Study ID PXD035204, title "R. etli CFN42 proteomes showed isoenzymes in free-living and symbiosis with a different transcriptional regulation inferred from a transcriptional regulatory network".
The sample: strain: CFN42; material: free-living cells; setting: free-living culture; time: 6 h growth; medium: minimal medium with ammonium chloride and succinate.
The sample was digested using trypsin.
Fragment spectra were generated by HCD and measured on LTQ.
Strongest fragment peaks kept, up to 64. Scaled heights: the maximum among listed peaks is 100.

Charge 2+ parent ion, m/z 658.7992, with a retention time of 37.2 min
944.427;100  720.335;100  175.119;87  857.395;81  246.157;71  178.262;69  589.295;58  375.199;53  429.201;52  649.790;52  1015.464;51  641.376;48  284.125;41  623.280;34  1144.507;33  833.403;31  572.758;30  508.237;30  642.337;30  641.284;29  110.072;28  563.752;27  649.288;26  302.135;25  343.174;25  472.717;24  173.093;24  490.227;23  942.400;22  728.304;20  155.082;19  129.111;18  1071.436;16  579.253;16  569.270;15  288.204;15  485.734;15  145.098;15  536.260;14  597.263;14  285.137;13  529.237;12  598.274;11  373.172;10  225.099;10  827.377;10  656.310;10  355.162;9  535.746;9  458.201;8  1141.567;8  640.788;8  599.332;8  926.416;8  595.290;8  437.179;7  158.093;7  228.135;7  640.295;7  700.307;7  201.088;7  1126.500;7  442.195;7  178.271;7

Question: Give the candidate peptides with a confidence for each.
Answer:
#1 ATEASHMVDEAR (99%)

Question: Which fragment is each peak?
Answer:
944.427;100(y8+)  720.335;100(y6+)  175.119;87(y1+)  857.395;81(y7+)  246.157;71(y2+)  178.262;69(?)  589.295;58(y5+)  375.199;53(y3+)  429.201;52(y7++)  649.790;52(prec-H2O++)  1015.464;51(y9+)  641.376;48(?)  284.125;41(b3-H2O+)  623.280;34(y11++)  1144.507;33(y10+)  833.403;31(?)  572.758;30(y10++)  508.237;30(y9++)  642.337;30(?)  641.284;29(?)  110.072;28(imm(H))  563.752;27(y10-H2O++)  649.288;26(?)  302.135;25(b3+)  343.174;25(?)  472.717;24(y8++)  173.093;24(b2+)  490.227;23(y4+)  942.400;22(b9+)  728.304;20(b7+)  155.082;19(b2-H2O+)  129.111;18(?)  1071.436;16(b10+)  579.253;16(b6-H2O+)  569.270;15(a6+)  288.204;15(?)  485.734;15(?)  145.098;15(a2+)  536.260;14(?)  597.263;14(b6+)  285.137;13(?)  529.237;12(?)  598.274;11(?)  373.172;10(b4+)  225.099;10(int(SH))  827.377;10(b8+)  656.310;10(?)  355.162;9(b4-H2O+)  535.746;9(?)  458.201;8(?)  1141.567;8(?)  640.788;8(?)  599.332;8(?)  926.416;8(y8-H2O+)  595.290;8(?)  437.179;7(?)  158.093;7(y1-NH3+)  228.135;7(?)  640.295;7(?)  700.307;7(a7+)  201.088;7(int(EA))  1126.500;7(y10-H2O+)  442.195;7(b5-H2O+)  178.271;7(?)

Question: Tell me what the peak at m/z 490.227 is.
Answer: m/z 490.227, ion y4+, the last 4 residues (DEAR), charge 1+.